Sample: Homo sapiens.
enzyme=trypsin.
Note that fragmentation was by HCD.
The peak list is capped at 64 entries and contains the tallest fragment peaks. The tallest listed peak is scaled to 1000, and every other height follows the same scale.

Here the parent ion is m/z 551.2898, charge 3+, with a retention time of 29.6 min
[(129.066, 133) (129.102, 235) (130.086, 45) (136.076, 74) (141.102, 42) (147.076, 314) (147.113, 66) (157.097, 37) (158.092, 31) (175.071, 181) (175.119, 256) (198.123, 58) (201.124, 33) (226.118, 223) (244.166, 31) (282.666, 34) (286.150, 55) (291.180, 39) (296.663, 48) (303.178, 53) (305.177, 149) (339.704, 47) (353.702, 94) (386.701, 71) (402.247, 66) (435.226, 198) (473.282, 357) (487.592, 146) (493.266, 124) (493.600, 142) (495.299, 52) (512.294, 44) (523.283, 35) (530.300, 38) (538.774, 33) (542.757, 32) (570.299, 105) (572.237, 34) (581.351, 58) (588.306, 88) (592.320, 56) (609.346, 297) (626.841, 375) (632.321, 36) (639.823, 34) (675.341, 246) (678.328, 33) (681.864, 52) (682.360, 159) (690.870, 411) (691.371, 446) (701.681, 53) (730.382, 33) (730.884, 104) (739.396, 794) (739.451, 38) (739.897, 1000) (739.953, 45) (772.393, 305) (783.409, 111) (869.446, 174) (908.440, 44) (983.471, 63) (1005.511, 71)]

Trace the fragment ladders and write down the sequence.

Precursor m/z 551.2898 at 3+ works out to 1650.848 Da neutral mass.

y series, C-terminal end first, starting from the mass of water plus a proton (19.018):
y1 175.119: +156.101 = R
y2 303.178: +128.059 = Q
y3 402.247: +99.069 = V
y4 473.282: +71.035 = A
y5 588.306: +115.024 = D
y6 675.341: +87.035 = S
y7 772.393: +97.052 = P
y8 869.446: +97.053 = P
Gap from the last y ion to MH+: 782.41 = residues not identified by this step

The b ladder begins at 1.007 (a proton) and is read from the N-terminus:
b2 175.071: +174.064 = possibly S + S
b 783.409: +608.338 = residues not identified by this step

Partial sequence: (174.064 Da)(608.338 Da)PPSDAVQR.

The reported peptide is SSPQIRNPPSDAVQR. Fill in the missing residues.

174.064 Da is SS, whose residues add up to 174.064.
608.338 Da is PQIRN, whose residues add up to 608.339.
Its calculated mass is 1650.844 Da, and the precursor gives 1650.848.

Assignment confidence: very strong
Explained peaks:
a2: 147.076
y1-17: 158.092
b2: 175.071
y1: 175.119
internal PQ-28: 198.123
internal PQ: 226.118
y2-17: 286.150
y2: 303.178
y7^2+: 386.701
y3: 402.247
y8^2+: 435.226
y4: 473.282
y13^3+: 493.266
y13^3+ isotope: 493.600
internal QIRN: 512.294
y10^2+: 570.299
y5: 588.306
internal PQIRN: 609.346
y11^2+: 626.841
y6: 675.341
y12-18^2+: 681.864
y12-17^2+: 682.360
y12^2+: 690.870
y12^2+ isotope: 691.371
y13-17^2+: 730.884
y13^2+: 739.396
y13^2+ isotope: 739.897
y7: 772.393
b7: 783.409
y8: 869.446